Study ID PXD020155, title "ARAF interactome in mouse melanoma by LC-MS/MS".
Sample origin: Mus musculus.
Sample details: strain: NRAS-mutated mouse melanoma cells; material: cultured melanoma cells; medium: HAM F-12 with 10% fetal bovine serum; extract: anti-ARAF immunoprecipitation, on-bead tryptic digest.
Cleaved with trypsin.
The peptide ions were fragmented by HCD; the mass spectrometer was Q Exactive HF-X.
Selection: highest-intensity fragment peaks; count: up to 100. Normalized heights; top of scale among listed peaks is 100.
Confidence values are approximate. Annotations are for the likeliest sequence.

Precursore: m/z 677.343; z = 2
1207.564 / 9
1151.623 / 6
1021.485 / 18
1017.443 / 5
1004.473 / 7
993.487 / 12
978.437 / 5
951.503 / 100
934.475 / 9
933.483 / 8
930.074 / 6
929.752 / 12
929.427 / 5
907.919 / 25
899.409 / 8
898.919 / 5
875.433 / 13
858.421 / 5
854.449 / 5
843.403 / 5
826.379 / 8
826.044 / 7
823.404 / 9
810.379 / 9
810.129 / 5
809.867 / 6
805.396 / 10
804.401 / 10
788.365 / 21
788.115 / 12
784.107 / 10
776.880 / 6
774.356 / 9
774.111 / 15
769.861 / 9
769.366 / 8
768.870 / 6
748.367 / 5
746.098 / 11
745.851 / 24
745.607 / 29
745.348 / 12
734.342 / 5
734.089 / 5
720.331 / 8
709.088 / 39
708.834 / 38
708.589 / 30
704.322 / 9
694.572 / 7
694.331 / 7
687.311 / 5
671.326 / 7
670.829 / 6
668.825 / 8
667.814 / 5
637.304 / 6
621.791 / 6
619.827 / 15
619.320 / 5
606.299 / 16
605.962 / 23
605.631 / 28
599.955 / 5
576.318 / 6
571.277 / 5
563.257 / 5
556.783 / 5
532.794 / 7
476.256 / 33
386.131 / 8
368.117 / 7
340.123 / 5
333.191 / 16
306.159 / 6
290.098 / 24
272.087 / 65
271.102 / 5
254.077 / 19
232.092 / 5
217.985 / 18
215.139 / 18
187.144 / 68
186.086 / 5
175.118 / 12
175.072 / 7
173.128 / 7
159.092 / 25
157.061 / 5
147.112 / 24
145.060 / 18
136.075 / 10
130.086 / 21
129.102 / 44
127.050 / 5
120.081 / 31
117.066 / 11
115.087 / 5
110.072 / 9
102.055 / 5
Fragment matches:
147.11,y1 +K
333.19,y2 +W
854.45,y6
951.50,y7 +P
476.26,y7 2+
532.79,y8 2+ +L
1151.62,y9 +S
576.32,y9 2+
619.83,y10 2+ +S
290.10,b3 +DSS
858.42,b8
1021.49,b9 +Y
1207.56,b10 +W
129.10,y1-H2O
130.09,y1-NH3
933.48,y7-H2O
934.48,y7-NH3
272.09,b3-H2O
1004.47,b9-NH3
175.07,a2
668.83,prec-NH3 2+
619.32,internal PTRTY
805.40,internal PTRTYW
136.08,imm Y
159.09,imm W
Likeliest peptide: DSSLPTRTYWK (0.99)
Monoisotopic mass: 1352.6725 Da
Matched intensity: 36%
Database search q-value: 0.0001
Stretches of unproven order: T6-T8